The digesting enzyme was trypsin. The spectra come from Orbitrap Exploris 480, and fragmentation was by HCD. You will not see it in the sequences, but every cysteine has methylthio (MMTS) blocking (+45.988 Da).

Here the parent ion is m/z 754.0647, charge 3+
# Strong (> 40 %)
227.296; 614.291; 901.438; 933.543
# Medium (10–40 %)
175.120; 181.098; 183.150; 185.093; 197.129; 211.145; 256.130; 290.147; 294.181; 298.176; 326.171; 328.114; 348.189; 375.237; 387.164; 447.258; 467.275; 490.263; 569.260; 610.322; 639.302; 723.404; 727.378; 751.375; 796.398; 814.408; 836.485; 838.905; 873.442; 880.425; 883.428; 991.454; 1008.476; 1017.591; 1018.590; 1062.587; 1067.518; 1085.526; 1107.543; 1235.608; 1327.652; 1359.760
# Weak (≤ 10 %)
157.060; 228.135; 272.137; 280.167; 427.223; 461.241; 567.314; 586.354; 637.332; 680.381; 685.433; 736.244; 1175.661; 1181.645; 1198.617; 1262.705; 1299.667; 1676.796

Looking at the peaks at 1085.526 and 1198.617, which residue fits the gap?
The peaks are 113.091 apart, matching leucine or isoleucine (L/I) with residue mass 113.084.

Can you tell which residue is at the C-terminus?
It is lysine (K).

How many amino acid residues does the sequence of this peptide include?
It contains 22 residues.

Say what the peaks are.
183.150: internal PI-CO, 185.093: internal SP, 211.145: internal PI, 228.135: internal GGI, 272.137: b2, 280.167: internal PSI-H2O, 298.176: internal PSI, 348.189: y4, 387.164: b3, 427.223: internal PSIE, 447.258: y5, 467.275: y9++, 610.322: y6, 614.291: b6, 680.381: y13++, 723.404: y7, 727.378: b7, 796.398: b8-H2O, 814.408: b8, 836.485: y8, 873.442: a9, 883.428: b9-H2O, 901.438: b9, 933.543: y9, 1062.587: y10, 1067.518: b11-H2O, 1085.526: b11, 1175.661: y11, 1198.617: b12, 1262.705: y12, 1327.652: b13, 1359.760: y13

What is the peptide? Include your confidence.
1. DRN[Deamidated]GGILSSPSIEPIIYVGSGK [near certain]

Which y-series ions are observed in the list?
y4, y5, y6, y7, y8, y9, y10, y11, y12 and y13.

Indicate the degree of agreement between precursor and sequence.
Error -1.1 ppm vs. calculated m/z 754.0655.